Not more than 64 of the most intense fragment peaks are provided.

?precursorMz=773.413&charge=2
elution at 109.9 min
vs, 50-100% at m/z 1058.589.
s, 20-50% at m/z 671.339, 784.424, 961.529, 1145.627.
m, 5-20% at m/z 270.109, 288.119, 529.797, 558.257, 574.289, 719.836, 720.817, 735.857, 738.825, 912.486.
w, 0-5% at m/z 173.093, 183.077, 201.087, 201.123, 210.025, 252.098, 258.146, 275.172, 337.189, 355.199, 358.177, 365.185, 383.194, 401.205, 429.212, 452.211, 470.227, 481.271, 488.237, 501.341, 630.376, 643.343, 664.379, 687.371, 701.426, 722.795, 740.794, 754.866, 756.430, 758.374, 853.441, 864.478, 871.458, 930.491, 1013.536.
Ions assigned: a2 173.093, b2-H2O 183.077, b2 201.087, SL internal 201.123, y2-NH3 258.146, b3-H2O 270.109, y2 275.172, b3 288.119, PPY internal 358.177, b4-H2O 383.194, b4 401.205, PPYA internal 429.212, b5-H2O 470.227, y8++ 481.271, b5 488.237, y4 501.341, y9++ 529.797, PPYAE internal 558.257, PYAEL internal 574.289, y5 630.376, y12-H2O++ 664.379, PPYAEL internal 671.339, PYAELI internal 687.371, y6 701.426, y7 864.478, y8 961.529, y9 1058.589, y10 1145.627
Proposed peptide: [Acetyl]-SASLSPPYAELIQK
Confidence: 0.85
Molecular formula: C70H112N16O23
Monoisotopic mass: 1544.8086 Da
Bonds covered: 10 of 13
Protein: Betaine lipid synthase (BTA1, Q6DN05)
Measured neutral mass: 1544.811 Da

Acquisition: Source species: Chlamydomonas reinhardtii. Experimental condition: material: isolated lipid droplets; treatment: nitrogen starvation; genotype: wild type. Protease for the digest: trypsin. Instrument: Q Exactive HF.